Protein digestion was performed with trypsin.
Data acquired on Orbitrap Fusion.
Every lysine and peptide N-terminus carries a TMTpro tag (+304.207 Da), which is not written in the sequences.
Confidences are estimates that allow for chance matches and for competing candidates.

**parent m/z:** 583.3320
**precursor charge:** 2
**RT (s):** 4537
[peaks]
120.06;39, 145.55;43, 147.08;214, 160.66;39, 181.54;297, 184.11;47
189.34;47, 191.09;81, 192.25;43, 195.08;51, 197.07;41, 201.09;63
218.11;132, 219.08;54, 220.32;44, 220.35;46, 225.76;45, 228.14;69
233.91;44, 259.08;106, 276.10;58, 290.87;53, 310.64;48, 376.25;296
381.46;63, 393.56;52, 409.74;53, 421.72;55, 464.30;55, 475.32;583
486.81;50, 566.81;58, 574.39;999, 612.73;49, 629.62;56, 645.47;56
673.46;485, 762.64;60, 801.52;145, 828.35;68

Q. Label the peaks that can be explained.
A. 147.08 is y1 | 218.11 is y2 | 376.25 is b1 | 475.32 is b2 | 574.39 is b3 | 673.46 is b4 | 801.52 is b5 | 201.09 is y2-NH3 | 645.47 is a4 | 191.09 is int M(ox)A-CO | 219.08 is int M(ox)A | 228.14 is int VQ | 276.10 is int QM(ox)

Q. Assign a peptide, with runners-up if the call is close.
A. AVVVQM(ox)AQ
Est. probability: 99%

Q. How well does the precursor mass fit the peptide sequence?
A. Against the calculated m/z of 583.3321, the error is -0.2 ppm.